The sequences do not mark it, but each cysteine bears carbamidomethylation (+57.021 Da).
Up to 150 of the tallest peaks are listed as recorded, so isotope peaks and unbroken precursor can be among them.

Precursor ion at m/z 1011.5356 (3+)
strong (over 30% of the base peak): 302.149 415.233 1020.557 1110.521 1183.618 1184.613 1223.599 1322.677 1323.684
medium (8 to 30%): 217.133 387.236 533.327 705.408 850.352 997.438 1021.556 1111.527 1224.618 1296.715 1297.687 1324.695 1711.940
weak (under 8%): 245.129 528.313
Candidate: [Delta:H(2)C(2)]-VNSEQEHFLIVPFGLLYSEVTASSLVK
Certainty: unlikely, 30%
Alternative assignments: -
Observed mass: 3031.585 Da
Peaks accounted for:
- y5, 533.33
- y7, 705.41
- y10, 1020.56
- y11, 1183.62
- y12, 1296.72
- b7, 850.35
- b8, 997.44
- b9, 1110.52
- b10, 1223.60
- b11, 1322.68
- internal PF-28, 217.13
- internal PF, 245.13
- internal PFG, 302.15
- internal PFGL, 415.23
- internal PFGLL, 528.31
- y10 13C, 1021.56
- b9 13C, 1111.53
- y11 13C, 1184.61
- b11 13C, 1323.68
- b11 13C2, 1324.70

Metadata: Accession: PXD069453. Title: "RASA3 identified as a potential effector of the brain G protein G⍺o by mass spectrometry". The origin of the sample is Mus musculus. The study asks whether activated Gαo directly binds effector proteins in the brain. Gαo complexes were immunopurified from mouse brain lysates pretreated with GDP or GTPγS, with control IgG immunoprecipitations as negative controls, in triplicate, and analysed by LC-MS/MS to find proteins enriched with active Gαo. The sample: material: whole brain lysate immunoprecipitate; treatment: anti-Gαo IP, GTPγS; dose: 100 µM nucleotide; extract: gel plug in-gel tryptic digest. Proteolysis: trypsin. Recorded on Q Exactive Plus.